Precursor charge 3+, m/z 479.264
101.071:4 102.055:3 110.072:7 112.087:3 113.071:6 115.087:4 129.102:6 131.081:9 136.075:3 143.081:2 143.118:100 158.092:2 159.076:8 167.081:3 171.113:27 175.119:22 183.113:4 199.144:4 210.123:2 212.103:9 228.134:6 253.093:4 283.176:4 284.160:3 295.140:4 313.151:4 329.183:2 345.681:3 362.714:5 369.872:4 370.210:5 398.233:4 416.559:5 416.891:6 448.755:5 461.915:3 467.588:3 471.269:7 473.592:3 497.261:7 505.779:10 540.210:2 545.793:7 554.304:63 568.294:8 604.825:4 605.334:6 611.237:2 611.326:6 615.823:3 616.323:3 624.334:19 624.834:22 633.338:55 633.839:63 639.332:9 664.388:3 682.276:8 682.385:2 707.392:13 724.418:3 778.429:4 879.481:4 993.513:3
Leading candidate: GLGTPNTAPRPQAR
Estimated confidence: 99%
Could also be: none in contention
Formula: C60H102N22O19
Source protein: Uncharacterized protein (PANT1444_LOCUS3508, A0A7S0H9H3)
Position in protein: 28-41
Order not shown by the fragments: G1-L2, P9-R10, P11-A13
Interpreted peaks: 101.071 [imm. Q] | 112.087 [imm. R-NH3] | 131.081 [internal GT-CO] | 143.118 [a2] | 158.092 [y1-NH3] | 159.076 [internal GT] | 171.113 [b2] | 175.119 [y1] | 210.123 [b3-H2O] | 212.103 [internal PN] | 228.134 [b3] | 295.140 [internal TPN-H2O] | 313.151 [internal TPN] | 329.183 [b4] | 362.714 [y6^2] | 398.233 [y7^2] | 448.755 [y8^2] | 471.269 [y4] | 473.592 [p-NH3^3] | 497.261 [y9-NH3^2] | 505.779 [y9^2] | 545.793 [y10-NH3^2] | 554.304 [y10^2] | 604.825 [y11^2] | 624.334 [y12-H2O^2] | 624.834 [y12-NH3^2] | 633.338 [y12^2] | 633.839 [y12^2+i] | 707.392 [y6-NH3] | 724.418 [y6] | 778.429 [y7-NH3] | 879.481 [y8-NH3] | 993.513 [y9-NH3]

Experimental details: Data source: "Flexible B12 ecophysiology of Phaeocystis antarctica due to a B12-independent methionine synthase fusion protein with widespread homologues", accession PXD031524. Source organism: Phaeocystis antarctica. The enzyme used for digestion was trypsin. The data come from Q Exactive.